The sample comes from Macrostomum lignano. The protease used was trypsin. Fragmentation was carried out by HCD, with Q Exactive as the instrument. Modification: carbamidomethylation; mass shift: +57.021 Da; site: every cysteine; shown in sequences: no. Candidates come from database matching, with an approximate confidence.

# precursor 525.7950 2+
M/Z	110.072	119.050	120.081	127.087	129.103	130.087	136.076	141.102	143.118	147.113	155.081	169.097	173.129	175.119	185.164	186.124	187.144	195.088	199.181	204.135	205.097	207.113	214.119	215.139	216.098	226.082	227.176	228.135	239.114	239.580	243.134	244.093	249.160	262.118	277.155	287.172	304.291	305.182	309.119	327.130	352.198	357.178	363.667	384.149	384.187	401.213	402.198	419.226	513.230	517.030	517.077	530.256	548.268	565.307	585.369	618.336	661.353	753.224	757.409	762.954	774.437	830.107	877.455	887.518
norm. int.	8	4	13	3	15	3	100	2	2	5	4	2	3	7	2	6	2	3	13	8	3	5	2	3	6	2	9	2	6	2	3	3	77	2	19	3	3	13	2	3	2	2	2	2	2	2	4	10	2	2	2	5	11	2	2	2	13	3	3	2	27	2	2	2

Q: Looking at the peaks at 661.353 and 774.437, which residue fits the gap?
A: Taking the difference yields 113.084, in agreement with leucine or isoleucine (L/I), residue mass 113.084.

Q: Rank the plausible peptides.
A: YILLENTGK, firm, 99%

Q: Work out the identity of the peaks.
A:
- 136.076: immonium Y
- 249.160: a2
- 774.437: y7
- 277.155: b2
- 129.103: y1-H2O
- 305.182: y3
- 199.181: int. IL-CO
- 661.353: y6
- 548.268: y5
- 419.226: y4
- 227.176: int. IL
- 204.135: y2
- 216.098: int. NT
- 186.124: y2-H2O
- 147.113: y1
- 530.256: y5-H2O
- 402.198: y4-NH3
- 287.172: y3-H2O
- 243.134: int. LE
- 215.139: int. LE-CO
- 757.409: y7-NH3
- 130.087: y1-NH3
- 244.093: int. EN
- 401.213: y4-H2O
- 887.518: y8
- 357.178: int. LEN
- 226.082: int. EN-H2O

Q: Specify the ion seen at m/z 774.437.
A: m/z: 774.437 | Ion: y7 | Description: the last 7 residues (LLENTGK), charge 1+

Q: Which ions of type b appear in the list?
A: b2.

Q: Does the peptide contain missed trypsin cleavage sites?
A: Zero missed sites.

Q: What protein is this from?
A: Intermediate filament b-like protein (if1, W0GAA8), residues 505 to 513; number of other genes with the same peptide: 3.